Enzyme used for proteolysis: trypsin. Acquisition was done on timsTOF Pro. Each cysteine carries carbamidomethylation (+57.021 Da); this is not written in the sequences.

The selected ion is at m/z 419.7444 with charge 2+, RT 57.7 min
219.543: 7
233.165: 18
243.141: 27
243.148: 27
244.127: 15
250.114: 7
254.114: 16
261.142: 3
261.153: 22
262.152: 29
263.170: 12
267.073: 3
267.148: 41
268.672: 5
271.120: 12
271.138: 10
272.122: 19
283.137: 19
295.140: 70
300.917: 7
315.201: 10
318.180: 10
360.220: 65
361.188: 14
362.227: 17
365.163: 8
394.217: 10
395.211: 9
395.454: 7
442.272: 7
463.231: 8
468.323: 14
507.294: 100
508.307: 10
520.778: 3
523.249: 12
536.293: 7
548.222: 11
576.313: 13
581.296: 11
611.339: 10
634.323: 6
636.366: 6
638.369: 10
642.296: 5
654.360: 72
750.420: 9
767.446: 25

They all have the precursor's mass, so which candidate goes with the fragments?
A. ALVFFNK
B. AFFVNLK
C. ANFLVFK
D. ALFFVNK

D.

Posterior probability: 0.99
Fragment matches: y2 261.153, y3 360.220, y4 507.294, y5 654.360, y6 767.446, y2-NH3 244.127, y6-NH3 750.420, internal FVN 361.188